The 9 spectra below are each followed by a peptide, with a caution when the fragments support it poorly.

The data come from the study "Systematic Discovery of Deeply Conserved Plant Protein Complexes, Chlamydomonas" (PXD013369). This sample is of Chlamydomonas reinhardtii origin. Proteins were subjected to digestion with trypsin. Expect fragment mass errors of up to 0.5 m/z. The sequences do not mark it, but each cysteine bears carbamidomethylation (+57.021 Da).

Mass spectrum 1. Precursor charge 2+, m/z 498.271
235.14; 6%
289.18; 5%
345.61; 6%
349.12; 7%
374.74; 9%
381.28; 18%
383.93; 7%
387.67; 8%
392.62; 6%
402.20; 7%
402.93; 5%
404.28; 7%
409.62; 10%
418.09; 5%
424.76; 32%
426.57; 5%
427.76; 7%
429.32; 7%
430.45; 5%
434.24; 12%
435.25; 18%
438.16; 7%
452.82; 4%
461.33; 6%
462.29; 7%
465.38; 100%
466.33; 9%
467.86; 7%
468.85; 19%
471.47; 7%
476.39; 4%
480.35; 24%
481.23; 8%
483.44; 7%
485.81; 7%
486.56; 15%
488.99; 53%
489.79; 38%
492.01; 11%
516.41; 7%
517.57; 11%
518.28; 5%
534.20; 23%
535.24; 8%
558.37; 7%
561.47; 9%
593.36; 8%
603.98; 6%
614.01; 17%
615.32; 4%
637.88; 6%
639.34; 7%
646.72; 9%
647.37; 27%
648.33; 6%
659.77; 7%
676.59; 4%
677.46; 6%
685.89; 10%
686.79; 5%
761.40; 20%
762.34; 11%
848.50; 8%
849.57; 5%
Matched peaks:
| m/z | ion |
|---|---|
| 435.25 | y3 +CKK |
| 534.20 | y4 +V |
| 647.37 | y5 +L |
| 761.40 | y6 +N |
| 381.28 | y6^2+ |
| 848.50 | y7 +S |
| 424.76 | y7^2+ |
| 235.14 | b2 +FS |
| 349.12 | b3 +N |
| 462.29 | b4 +L |
| 434.24 | a4 |
| 488.99 | p-H2O^2+ |
| 535.24 | y4 13C |
| 648.33 | y5 13C |
| 762.34 | y6 13C |
| 849.57 | y7 13C |
Suggested sequence: FSNLVCKK (0.99)
Residues whose order the peaks leave open: C6-K8

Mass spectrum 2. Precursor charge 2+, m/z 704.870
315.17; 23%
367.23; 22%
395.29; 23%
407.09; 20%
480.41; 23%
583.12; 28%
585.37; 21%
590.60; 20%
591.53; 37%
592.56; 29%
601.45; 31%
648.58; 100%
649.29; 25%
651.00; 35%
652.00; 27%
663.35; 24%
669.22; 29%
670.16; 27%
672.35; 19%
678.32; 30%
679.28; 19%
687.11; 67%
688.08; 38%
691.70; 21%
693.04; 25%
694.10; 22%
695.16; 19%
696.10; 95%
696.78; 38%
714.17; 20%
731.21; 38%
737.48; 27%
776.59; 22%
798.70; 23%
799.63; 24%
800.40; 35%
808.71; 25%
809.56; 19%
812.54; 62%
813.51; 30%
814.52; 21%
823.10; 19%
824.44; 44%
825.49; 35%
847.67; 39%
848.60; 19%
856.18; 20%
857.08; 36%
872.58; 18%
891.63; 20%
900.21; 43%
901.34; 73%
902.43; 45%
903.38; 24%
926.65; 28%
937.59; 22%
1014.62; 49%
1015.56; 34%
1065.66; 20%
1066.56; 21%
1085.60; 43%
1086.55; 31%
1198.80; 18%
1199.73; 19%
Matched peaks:
| m/z | ion |
|---|---|
| 367.23 | y3 +YGK |
| 800.40 | y6 +CCL |
| 901.34 | y7 +T |
| 1014.62 | y8 +L |
| 1085.60 | y9 +A |
| 1198.80 | y10 +L |
| 648.58 | y11^2+ +P |
| 395.29 | b4 |
| 480.41 | y4 or a5 |
| 696.10 | p-H2O^2+ |
| 902.43 | y7 13C |
| 1015.56 | y8 13C |
| 1086.55 | y9 13C |
Suggested sequence: LPLALTCCLYGK (0.99)
Protein match: Ribosomal RNA-processing protein 43 (CHLRE_10g440900v5, A0A2K3DAH0)
Protein's organism: Chlamydomonas reinhardtii
Residues whose order the peaks leave open: C7-L9, Y10-K12

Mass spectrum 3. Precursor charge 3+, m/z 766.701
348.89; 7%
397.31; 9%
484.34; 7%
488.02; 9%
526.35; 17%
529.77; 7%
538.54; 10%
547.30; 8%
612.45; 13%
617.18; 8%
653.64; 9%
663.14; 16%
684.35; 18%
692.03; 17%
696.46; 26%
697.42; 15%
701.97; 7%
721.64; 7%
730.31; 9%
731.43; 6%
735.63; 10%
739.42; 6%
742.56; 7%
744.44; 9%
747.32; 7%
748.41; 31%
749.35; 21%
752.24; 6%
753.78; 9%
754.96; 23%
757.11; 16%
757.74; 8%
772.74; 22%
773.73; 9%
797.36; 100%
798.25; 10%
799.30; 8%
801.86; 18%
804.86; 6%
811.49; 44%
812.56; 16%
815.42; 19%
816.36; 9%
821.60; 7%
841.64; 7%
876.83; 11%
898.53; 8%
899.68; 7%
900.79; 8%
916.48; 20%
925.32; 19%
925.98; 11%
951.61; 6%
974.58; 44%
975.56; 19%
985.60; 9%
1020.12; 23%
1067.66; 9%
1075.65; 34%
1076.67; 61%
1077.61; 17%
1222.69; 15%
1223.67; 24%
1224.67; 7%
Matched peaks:
| m/z | ion |
|---|---|
| 397.31 | y3 +HIK |
| 526.35 | y4 +E |
| 696.46 | y6 +GI |
| 348.89 | y6^2+ |
| 811.49 | y7 +D |
| 974.58 | y8 +Y |
| 488.02 | y8^2+ |
| 1075.65 | y9 +T |
| 538.54 | y9^2+ |
| 1222.69 | y10 +F |
| 692.03 | y11^2+ +C |
| 742.56 | y12^2+ +T |
| 684.35 | b6 |
| 815.42 | b7 +M |
| 916.48 | b8 +T |
| 1223.67 | b10 +CF |
| 663.14 | b11^2+ +T |
| 744.44 | b12^2+ +Y |
| 801.86 | b13^2+ +D |
| 951.61 | b16^2+ +GIE |
| 1020.12 | b17^2+ +H |
| 1076.67 | b18^2+ +I |
| 797.36 | b7-H2O |
| 898.53 | b8-H2O |
| 735.63 | b12-H2O^2+ |
| 821.60 | b14-H2O^2+ |
| 1067.66 | b18-H2O^2+ |
| 697.42 | y6 13C |
| 798.25 | b7-H2O 13C |
| 812.56 | y7 13C |
| 816.36 | b7 13C |
| 975.56 | y8 13C |
| 1224.67 | b10 13C |
Suggested sequence: IRADVEMTCFTYDGIEHIK (0.99)
Protein match: S1 motif domain-containing protein (CHLRE_12g490000v5, A0A2K3D261)
Protein's organism: Chlamydomonas reinhardtii
Residues whose order the peaks leave open: I1-E6, G14-I15

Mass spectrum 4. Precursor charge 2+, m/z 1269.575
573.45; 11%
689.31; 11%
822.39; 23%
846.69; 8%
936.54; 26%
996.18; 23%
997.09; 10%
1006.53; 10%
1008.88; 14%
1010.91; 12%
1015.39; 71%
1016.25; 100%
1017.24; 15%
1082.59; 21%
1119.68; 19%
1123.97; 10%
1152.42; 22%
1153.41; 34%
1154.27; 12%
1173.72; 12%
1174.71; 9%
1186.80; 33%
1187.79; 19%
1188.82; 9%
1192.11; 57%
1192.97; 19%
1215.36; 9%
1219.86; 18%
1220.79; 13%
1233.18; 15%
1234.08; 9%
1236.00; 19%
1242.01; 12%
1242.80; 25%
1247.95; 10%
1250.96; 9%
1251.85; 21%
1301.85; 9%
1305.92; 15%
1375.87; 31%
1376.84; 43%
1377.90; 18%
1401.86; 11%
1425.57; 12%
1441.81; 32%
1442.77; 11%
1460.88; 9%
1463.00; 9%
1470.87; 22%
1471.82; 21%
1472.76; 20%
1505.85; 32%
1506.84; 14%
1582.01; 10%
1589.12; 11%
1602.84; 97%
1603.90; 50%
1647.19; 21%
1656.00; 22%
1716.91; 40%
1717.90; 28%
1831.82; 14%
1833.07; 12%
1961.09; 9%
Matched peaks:
| m/z | ion |
|---|---|
| 846.69 | y8 |
| 1006.53 | y9 +C |
| 1119.68 | y10 +L |
| 1505.85 | y13 +PCE |
| 1602.84 | y14 +P |
| 1716.91 | y15 +N |
| 1831.82 | y16 +D |
| 1961.09 | y17 +E |
| 822.39 | b8 |
| 936.54 | b9 +N |
| 1506.84 | y13 13C |
| 1603.90 | y14 13C |
| 1717.90 | y15 13C |
Suggested sequence: AYGSAKEDNPPCELCGAAMELVR (0.99)
Protein match: Elongation factor Tu, chloroplastic (CHLRE_02g098450v5, A8I232)
Protein's organism: Chlamydomonas reinhardtii
Residues whose order the peaks leave open: A1-K6, P11-E13, G16-R23

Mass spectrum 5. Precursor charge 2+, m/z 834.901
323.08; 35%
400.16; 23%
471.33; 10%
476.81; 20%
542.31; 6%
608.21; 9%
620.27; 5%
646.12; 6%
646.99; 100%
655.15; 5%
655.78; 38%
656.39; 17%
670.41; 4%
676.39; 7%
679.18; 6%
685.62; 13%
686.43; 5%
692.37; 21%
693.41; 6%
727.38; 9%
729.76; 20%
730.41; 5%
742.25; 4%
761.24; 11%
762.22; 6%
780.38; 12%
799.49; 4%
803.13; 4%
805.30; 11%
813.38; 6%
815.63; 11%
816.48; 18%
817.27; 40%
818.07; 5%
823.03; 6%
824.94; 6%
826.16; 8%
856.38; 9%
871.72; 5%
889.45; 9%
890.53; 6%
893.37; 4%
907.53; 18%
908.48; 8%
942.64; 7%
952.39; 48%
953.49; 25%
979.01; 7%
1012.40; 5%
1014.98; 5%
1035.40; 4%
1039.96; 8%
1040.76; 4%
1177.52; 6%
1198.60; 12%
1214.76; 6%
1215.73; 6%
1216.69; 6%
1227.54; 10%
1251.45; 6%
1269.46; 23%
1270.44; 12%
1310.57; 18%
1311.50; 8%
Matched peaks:
| m/z | ion |
|---|---|
| 400.16 | y4 |
| 471.33 | y5 +A |
| 542.31 | y6 +A |
| 670.41 | y8 +GA |
| 727.38 | y9 +G |
| 856.38 | y10 +E |
| 1227.54 | y15 |
| 685.62 | b8 |
| 813.38 | b10 +GA |
| 1198.60 | b15 |
| 1269.46 | b16 +A |
| 1251.45 | b16-H2O |
| 686.43 | b8 13C |
| 1270.44 | b16 13C |
Suggested sequence: DAAALGGEGAEGGAAAPAGR (0.90)
Protein match: Small-subunit processome Utp12 domain-containing protein (CHLRE_10g438700v5, A0A2K3DAC8)
Protein's organism: Chlamydomonas reinhardtii
Residues whose order the peaks leave open: D1-L5, G6-E8, G9-A10, G13-A14, P17-R20

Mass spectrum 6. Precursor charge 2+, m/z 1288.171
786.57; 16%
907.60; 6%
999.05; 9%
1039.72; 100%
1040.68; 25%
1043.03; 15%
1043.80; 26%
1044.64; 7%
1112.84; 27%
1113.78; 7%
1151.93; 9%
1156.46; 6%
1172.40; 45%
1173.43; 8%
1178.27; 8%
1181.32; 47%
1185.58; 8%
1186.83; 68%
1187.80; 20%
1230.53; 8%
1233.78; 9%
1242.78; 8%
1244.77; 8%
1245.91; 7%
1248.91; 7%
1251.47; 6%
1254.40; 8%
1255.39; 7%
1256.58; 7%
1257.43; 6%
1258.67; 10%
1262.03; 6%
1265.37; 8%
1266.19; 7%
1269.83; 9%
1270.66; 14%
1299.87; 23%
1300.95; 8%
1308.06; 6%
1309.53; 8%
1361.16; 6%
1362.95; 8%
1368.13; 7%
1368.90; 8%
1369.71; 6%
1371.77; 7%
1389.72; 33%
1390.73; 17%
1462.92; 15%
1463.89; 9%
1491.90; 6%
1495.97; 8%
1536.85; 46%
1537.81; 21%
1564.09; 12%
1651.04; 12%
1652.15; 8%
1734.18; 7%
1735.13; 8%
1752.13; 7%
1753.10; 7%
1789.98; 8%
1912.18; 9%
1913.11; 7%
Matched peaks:
| m/z | ion |
|---|---|
| 786.57 | y8 |
| 1039.72 | y11 +PGV |
| 1186.83 | y12 +F |
| 1299.87 | y13 +I |
| 1462.92 | y14 +Y |
| 1564.09 | y15 +T |
| 1651.04 | y16 +S |
| 1752.13 | y17 +T |
| 1912.18 | y18 +C |
| 1112.84 | y21^2+ +PSQ |
| 1181.32 | y22^2+ +H |
| 1389.72 | b12 |
| 1536.85 | b13 +F |
| 1789.98 | b16 +PGV |
| 1734.18 | y17-H2O |
| 1735.13 | y17-NH3 |
| 1172.40 | y22-H2O^2+ |
| 907.60 | b8-H2O |
| 1258.67 | b11-H2O |
| 1371.77 | b12-H2O |
| 1040.68 | y11 13C |
| 1187.80 | y12 13C |
| 1300.95 | y13 13C |
| 1390.73 | b12 13C |
| 1463.89 | y14 13C |
| 1537.81 | b13 13C |
| 1652.15 | y16 13C |
| 1753.10 | y17 13C |
| 1913.11 | y18 13C |
Suggested sequence: TLHPSQCTSTYIFPGVGLGSLIAR (0.90)
Protein match: Uncharacterized protein (CHLRE_06g251400v5, A8HYN3)
Protein's organism: Chlamydomonas reinhardtii
Residues whose order the peaks leave open: T1-L2, P4-Q6, P14-V16, G17-R24

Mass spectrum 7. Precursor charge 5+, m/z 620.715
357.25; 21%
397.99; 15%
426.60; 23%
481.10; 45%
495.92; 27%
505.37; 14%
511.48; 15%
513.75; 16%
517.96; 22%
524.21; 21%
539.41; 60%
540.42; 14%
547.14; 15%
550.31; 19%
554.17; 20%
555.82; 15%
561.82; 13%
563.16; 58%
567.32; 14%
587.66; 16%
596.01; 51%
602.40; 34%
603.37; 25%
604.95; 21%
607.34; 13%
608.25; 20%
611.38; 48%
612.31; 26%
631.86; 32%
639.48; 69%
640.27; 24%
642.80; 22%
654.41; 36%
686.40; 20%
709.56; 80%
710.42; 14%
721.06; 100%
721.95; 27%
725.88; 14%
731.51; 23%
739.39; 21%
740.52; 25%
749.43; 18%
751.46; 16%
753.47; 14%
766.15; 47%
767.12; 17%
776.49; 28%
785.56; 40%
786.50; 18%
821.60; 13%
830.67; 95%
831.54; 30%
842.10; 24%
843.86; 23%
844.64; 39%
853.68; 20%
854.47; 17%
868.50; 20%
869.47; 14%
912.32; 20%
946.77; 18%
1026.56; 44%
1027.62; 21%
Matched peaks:
| m/z | ion |
|---|---|
| 505.37 | y4 |
| 739.39 | y6 +PH |
| 495.92 | y8^2+ +HN |
| 539.41 | y9^2+ +S |
| 596.01 | y10^2+ +L |
| 639.48 | y11^2+ +S |
| 721.06 | y12^2+ +Y |
| 785.56 | y13^2+ +E |
| 842.10 | y14^2+ +L |
| 631.86 | y16^3+ +PL |
| 357.25 | b3 +VTR |
| 753.47 | b7 |
| 709.56 | b12^2+ |
| 766.15 | b13^2+ +L |
| 830.67 | b14^2+ +E |
| 912.32 | b15^2+ +Y |
| 1026.56 | b9-H2O |
| 821.60 | b14-H2O^2+ or y20^3+ |
| 1027.62 | b9-H2O 13C |
Suggested sequence: VTRPPSDKYYPLLEYSLSHNPHLCGR (0.99)
Protein match: Uncharacterized protein (CHLRE_09g396438v5, A0A2K3DEL6)
Protein's organism: Chlamydomonas reinhardtii
Residues whose order the peaks leave open: V1-R3, P4-D7, K8-Y10, P11-L12, H19-N20, P21-H22, L23-R26

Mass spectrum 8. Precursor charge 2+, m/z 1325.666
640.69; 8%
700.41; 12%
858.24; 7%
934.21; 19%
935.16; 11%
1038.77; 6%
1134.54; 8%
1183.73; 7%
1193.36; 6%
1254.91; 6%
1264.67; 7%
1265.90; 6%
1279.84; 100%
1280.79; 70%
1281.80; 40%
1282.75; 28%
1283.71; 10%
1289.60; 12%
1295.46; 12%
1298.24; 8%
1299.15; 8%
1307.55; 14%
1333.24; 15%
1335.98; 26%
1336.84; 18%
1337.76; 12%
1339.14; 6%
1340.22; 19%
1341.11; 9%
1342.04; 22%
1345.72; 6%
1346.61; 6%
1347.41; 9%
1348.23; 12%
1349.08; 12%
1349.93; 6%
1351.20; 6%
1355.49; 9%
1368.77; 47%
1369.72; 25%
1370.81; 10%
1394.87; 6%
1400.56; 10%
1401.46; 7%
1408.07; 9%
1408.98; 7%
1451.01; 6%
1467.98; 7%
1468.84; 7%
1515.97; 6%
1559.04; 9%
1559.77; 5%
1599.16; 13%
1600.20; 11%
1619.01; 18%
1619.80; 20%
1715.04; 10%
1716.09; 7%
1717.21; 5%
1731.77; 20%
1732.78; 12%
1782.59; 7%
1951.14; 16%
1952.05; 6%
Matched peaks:
| m/z | ion |
|---|---|
| 700.41 | y6 |
| 1368.77 | y13 |
| 1467.98 | y14 +V |
| 1451.01 | b14 |
| 1951.14 | b19 |
| 1264.67 | b12-H2O |
| 1369.72 | y13 13C |
| 1468.84 | y14 13C |
| 1952.05 | b19 13C |
Suggested sequence: GIINDDEALLEVPATNGEVPPDFPK (0.60)

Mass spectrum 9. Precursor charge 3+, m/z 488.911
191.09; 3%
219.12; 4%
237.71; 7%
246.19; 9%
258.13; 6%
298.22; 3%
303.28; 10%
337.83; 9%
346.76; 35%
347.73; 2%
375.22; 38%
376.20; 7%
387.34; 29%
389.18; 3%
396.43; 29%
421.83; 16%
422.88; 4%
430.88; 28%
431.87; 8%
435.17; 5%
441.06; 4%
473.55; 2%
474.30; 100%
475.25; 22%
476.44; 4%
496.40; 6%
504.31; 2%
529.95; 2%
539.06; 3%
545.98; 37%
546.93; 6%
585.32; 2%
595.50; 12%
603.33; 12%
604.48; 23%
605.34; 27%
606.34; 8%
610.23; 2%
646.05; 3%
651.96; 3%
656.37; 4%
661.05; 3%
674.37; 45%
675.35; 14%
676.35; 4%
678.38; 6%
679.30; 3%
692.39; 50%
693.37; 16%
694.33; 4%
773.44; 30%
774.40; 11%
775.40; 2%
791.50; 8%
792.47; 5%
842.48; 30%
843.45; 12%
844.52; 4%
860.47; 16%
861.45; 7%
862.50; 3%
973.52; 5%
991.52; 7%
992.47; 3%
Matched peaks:
| m/z | ion |
|---|---|
| 246.19 | y2 +AR |
| 375.22 | y3 +E |
| 474.30 | y4 +V |
| 237.71 | y4^2+ |
| 605.34 | y5 +M |
| 303.28 | y5^2+ |
| 692.39 | y6 +S |
| 346.76 | y6^2+ |
| 791.50 | y7 +V |
| 396.43 | y7^2+ |
| 539.06 | y10^2+ +DVA |
| 604.48 | y11^2+ +M |
| 661.05 | y12^2+ +I |
| 258.13 | b3 +SGI |
| 389.18 | b4 +M |
| 504.31 | b5 +D |
| 603.33 | b6 +V |
| 674.37 | b7 +A |
| 337.83 | b7^2+ |
| 773.44 | b8 +V |
| 860.47 | b9 +S |
| 430.88 | b9^2+ |
| 991.52 | b10 +M |
| 496.40 | b10^2+ |
| 545.98 | b11^2+ +V |
| 595.50 | y11-H2O^2+ |
| 585.32 | b6-H2O |
| 656.37 | b7-H2O |
| 842.48 | b9-H2O |
| 421.83 | b9-H2O^2+ |
| 973.52 | b10-H2O |
| 387.34 | b8^2+ or y7-H2O^2+ |
| 376.20 | y3 13C |
| 475.25 | y4 13C |
| 606.34 | y5 13C |
| 693.37 | y6 13C |
| 774.40 | b8 13C |
| 792.47 | y7 13C |
| 843.45 | b9-H2O 13C |
| 861.45 | b9 13C |
| 992.47 | b10 13C |
Suggested sequence: SGIMDVAVSMVEAR (0.99)
Protein match: acetyl-CoA carboxytransferase (CHLRE_12g519100v5, A8J646)
Protein's organism: Chlamydomonas reinhardtii
Residues whose order the peaks leave open: S1-G2, A13-R14